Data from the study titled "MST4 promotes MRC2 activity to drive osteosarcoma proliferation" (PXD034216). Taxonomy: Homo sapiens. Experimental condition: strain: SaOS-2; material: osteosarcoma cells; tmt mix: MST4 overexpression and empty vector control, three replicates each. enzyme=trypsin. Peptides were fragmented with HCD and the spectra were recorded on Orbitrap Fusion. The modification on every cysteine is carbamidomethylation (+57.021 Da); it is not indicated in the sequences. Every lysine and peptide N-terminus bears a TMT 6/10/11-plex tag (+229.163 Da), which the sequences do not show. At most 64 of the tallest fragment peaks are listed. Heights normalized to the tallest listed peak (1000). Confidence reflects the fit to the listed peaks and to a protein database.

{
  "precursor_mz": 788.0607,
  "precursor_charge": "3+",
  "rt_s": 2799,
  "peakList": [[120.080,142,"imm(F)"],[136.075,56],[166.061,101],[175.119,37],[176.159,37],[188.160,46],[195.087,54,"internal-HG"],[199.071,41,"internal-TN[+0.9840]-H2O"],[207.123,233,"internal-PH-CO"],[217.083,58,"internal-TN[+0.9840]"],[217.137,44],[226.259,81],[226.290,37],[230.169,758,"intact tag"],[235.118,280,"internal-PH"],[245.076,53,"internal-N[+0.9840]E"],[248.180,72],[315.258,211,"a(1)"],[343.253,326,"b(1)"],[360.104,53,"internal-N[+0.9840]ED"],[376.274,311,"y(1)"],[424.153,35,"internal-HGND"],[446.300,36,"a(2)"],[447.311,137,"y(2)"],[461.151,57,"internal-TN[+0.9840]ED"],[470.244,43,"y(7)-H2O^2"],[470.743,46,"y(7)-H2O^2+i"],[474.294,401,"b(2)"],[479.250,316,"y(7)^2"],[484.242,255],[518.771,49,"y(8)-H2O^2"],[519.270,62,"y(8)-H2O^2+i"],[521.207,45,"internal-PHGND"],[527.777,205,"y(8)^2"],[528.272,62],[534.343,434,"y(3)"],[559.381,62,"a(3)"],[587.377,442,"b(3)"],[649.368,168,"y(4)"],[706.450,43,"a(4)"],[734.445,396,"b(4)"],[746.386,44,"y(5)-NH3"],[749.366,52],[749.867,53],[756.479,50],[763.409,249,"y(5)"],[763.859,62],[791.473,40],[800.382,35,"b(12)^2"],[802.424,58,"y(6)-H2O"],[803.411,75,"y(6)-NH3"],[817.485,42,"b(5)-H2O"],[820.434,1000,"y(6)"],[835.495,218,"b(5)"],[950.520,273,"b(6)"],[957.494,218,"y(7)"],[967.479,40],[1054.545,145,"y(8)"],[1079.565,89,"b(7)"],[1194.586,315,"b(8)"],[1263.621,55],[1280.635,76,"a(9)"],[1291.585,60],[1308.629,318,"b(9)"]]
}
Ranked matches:
1. IMLFTN[+0.9840]EDNPHGNDSAK (0.99)
Modified residues: deamidation on N6
Chemical formula: C96[13C]8H162N24[15N]2O34S
Mass error: -3.1 ppm
Share of listed intensity explained: 87%
Backbone bonds with an ion: 16 of 16
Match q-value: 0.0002
From protein: X-ray repair cross-complementing protein 6 (XRCC6, P12956)
Organism: Homo sapiens
Observed mass: 2361.160 Da
Residues the ladder does not order: none